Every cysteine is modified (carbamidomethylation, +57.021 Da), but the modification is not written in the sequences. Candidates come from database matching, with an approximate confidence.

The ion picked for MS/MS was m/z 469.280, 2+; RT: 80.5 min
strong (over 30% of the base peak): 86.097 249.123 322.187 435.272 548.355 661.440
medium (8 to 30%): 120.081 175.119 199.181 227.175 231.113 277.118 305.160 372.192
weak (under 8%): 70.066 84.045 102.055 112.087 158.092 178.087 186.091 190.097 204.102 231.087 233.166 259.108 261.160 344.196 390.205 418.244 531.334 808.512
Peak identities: 86.097 [immonium L/I] | 548.355 [y4] | 435.272 [y3] | 249.123 [a2] | 661.440 [y5] | 322.187 [y2] | 175.119 [y1] | 120.081 [immonium F] | 305.160 [y2-NH3] | 277.118 [b2] | 372.192 [b3-H2O] | 199.181 [internal-LL-CO] | 227.175 [internal-LL] | 259.108 [b2-H2O] | 233.166 [internal-FL-CO] | 102.055 [a1] | 158.092 [y1-NH3] | 418.244 [y3-NH3] | 261.160 [internal-FL] | 84.045 [immonium E-H2O] | 808.512 [y6] | 390.205 [b3] | 531.334 [y4-NH3] | 112.087 [immonium R-NH3]
Proposed peptide: EFLLIFR
Assignment confidence: 99%
Intensity explained: 91%
Precursor neutral mass: 936.545 Da
Order not fixed by the main ion series: none

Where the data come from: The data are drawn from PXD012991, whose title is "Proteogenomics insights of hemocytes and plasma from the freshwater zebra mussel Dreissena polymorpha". Sample organism: Dreissena polymorpha. Digestion of the proteins employed trypsin. Source instrument: Q Exactive.